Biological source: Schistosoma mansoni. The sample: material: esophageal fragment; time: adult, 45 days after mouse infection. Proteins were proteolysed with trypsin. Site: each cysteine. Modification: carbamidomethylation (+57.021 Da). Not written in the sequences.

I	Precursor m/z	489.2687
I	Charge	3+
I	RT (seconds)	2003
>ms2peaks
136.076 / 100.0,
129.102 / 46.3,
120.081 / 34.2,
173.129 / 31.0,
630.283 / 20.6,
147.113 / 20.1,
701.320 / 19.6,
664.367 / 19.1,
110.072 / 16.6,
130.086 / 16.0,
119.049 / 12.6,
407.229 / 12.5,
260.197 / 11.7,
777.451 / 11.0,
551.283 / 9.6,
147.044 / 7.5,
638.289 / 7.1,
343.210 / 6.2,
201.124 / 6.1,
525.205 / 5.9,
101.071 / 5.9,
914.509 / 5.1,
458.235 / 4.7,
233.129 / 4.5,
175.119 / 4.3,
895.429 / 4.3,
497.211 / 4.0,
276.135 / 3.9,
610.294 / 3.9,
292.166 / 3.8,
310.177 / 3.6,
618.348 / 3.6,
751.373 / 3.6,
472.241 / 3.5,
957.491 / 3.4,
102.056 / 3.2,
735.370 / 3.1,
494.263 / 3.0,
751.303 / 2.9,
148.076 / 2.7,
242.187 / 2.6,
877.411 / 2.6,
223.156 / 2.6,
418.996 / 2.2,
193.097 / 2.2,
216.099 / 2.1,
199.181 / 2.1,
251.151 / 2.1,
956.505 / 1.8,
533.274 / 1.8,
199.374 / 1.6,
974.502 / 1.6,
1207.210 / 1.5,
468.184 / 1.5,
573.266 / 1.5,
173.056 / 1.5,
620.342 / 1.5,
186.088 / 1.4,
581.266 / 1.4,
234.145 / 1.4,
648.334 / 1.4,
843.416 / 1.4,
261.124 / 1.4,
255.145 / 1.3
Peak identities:
Imm-Y 136.08
y1-H2O 129.10
a2 173.13
y1 147.11
y1-NH3 130.09
y2 260.20
b2 201.12
Imm-Q 101.07
y5 618.35
y4-H2O 472.24
y8-NH3 957.49
b6 735.37
y2-H2O 242.19
y8-H2O 956.51
b5 620.34
Top candidate: SLYKQDLKDDLK [secure]
Modified residues: none | Elemental formula: C65H108N16O22 | Error: +1.3 ppm | Matched intensity: 48% | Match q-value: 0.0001
Probable co-eluting peptide: YGDSQHIIGSPYK/3 at m/z 488.91, with y2 310.18, y3 407.23, y4 494.26, y5 551.28, y6 664.37, y7 777.45, y8 914.51